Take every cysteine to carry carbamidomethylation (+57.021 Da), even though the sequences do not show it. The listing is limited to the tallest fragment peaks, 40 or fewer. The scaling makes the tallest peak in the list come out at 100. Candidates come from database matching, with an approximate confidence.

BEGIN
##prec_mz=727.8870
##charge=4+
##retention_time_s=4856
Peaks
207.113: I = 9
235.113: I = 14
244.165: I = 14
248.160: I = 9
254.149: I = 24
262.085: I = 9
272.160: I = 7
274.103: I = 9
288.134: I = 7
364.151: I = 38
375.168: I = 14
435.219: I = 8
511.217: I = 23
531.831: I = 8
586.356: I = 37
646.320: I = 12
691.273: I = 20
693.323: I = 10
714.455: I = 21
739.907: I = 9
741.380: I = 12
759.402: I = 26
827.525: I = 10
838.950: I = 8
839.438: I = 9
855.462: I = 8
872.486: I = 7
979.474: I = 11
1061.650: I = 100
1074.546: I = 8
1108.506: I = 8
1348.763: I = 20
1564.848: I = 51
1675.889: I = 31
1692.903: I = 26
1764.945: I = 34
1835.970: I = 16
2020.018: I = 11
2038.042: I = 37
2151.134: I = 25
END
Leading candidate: GTIIM(+15.99)NLLSDAAQSETWPHIKPQITK
Confidence: confident, 99%
PTMs: oxidation on M5 | Precursor mass error: +0.8 ppm | Explained intensity: 61% | Protein: Ketol-acid reductoisomerase, mitochondrial (SMACR_03111, A0A8S8ZUD5) | Location: 143-168 | Residues the ladder does not order: G1-I3, I4-N6, S9-D10, S14-E15, T16-W17, P18-H19, P22-I24, T25-K26
Ion assignments:
m/z 1061.650: y9
m/z 1564.848: y13
m/z 586.356: y5
m/z 1675.889: y14-NH3
m/z 759.402: b7
m/z 1692.903: y14
m/z 254.149: b3-H2O
m/z 714.455: y6
m/z 1348.763: y11
m/z 375.168: int(IM(+15.99)N)
m/z 244.165: a3
m/z 646.320: b6
m/z 2020.018: y18-NH3
m/z 827.525: y7
m/z 248.160: y2
m/z 262.085: int(M(+15.99)N)
m/z 274.103: int(SDA)
m/z 855.462: b8-NH3
m/z 1074.546: b10
m/z 272.160: b3
m/z 288.134: int(TW)
m/z 872.486: b8

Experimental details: The sample under study is from Sordaria macrospora. Sample conditions: strain: R19027 (wild type); genotype: wild type; genome: PRJNA391581; material: mycelium; time: 7 days; medium: BMM liquid medium; method: trypsin digestion, pH 8. enzyme=trypsin.